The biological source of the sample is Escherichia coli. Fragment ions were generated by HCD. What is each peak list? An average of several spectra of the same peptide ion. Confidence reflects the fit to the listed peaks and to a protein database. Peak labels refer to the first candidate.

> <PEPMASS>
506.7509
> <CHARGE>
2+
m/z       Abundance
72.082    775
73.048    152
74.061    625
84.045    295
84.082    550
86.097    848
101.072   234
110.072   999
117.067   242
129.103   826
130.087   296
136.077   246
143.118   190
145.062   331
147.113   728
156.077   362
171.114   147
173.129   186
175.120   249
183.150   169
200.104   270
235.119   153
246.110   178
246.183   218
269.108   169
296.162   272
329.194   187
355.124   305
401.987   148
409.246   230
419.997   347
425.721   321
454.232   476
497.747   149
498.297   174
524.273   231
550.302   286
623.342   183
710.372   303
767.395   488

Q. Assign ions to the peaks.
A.
y(1) 147.113
y(2) 246.183
y(3) 409.246
y(4) 524.273
y(5) 623.342
y(6) 710.372
y(7) 767.395
b(2) 145.062
b(3) 246.110
y(1)-H2O 129.103
y(1)-NH3 130.087
y(8)-H2O 2+ 425.721
y(9)-H2O 2+ 454.232
a(2) 117.067
precursor-H2O 2+ 497.747
imm. V 72.082
imm. T 74.061
imm. K-NH3 84.082
imm. Y 136.077

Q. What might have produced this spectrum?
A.
- SGTGSVDYVK	99%

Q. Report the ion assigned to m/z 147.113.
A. Peak m/z 147.113 -> y(1): the last residue (K), charge 1+.

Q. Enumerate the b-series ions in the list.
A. b2 and b3.

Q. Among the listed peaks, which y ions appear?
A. y1, y2, y3, y4, y5, y6 and y7.